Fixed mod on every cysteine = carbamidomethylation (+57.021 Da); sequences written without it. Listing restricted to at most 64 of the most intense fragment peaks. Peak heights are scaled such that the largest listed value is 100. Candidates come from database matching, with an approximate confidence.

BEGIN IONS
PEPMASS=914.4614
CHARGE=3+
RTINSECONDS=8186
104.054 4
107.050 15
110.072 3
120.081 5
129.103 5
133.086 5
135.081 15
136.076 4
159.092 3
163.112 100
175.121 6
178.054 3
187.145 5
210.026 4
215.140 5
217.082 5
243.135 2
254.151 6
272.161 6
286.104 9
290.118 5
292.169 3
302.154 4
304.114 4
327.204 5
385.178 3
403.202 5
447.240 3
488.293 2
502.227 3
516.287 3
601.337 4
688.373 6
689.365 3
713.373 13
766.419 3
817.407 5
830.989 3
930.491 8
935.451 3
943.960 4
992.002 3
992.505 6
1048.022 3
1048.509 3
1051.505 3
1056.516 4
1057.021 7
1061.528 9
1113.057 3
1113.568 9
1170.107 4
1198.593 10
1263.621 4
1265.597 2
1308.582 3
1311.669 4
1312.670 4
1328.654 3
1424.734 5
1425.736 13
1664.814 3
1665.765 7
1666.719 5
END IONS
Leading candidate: ITGMLLEIDNSELLHMLESPESLR isolated at M+1
Confidence in the match: 25%
Lower-ranked matches: ITGMLLEIDN[Deamidated]SELLHMLESPESLR (15%)
Either deamidation, or the instrument picked a heavier isotope.
Precursor neutral mass: 2740.362 Da (M+1 peak)
Assigned peaks, assuming the first: immonium M (104.054); immonium H (110.072); y1 (175.121); a2 (187.145); b2 (215.140); b3-H2O (254.151); b3 (272.161); internal TGM (290.118); y5-H2O²⁺ (292.169); internal GML (302.154); b4 (403.202); a5 (488.293); b5 (516.287); y5 (601.337); y6 (688.373); y7 (817.407); y8 (930.491); y16²⁺ (935.451); y17²⁺ (992.002); y17²⁺ 13C (992.505); y18-NH3²⁺ (1048.022); y18²⁺ (1056.516); y18²⁺ 13C (1057.021); y9 (1061.528); y19²⁺ (1113.057); y19²⁺ 13C (1113.568); y10 (1198.593); y22²⁺ (1263.621); y11 (1311.669); y11 13C (1312.670); y12 (1424.734); y12 13C (1425.736)

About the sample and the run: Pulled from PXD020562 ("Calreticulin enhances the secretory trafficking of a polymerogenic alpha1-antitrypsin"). Organism: Homo sapiens. The sample: strain: Huh7.5; material: hepatoma cells; treatment: transfected with eYFP-ATZ; extract: GFP-Trap pull-down of eYFP-ATZ. Digestion protease: trypsin. These are HCD spectra.